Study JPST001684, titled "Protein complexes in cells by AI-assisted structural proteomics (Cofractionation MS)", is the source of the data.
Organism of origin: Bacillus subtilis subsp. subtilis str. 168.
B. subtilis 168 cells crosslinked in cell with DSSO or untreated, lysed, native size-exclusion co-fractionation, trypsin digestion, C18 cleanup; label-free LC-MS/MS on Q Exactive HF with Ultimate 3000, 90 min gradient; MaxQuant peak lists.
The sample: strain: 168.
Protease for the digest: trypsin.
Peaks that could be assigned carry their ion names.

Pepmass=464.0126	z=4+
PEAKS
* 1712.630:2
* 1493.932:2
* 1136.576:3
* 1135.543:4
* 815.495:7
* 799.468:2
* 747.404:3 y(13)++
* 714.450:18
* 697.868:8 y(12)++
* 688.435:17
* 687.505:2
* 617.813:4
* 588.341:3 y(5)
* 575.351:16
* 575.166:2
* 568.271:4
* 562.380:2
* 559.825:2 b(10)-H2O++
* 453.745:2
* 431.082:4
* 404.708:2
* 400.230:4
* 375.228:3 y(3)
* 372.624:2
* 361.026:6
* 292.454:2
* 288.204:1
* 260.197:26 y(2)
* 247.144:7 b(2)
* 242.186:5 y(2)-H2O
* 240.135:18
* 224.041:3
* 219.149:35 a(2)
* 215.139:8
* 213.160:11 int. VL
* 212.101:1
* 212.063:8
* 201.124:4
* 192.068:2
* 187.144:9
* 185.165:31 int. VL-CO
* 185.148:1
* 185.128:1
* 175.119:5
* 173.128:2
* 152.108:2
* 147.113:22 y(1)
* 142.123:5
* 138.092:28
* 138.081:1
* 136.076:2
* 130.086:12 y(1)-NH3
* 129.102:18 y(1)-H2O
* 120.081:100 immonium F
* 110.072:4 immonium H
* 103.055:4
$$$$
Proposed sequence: FVLVLVRGDHEVNDIK - good
Theoretical neutral mass: 1852.0207 Da; Bond coverage: 7 of 15; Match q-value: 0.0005; Source protein: Proline--tRNA ligase (proS, O31755); Location: 289-304; Taxon: Bacillus subtilis; Order taken from the database: F1-V2, L5-E11, V12-N13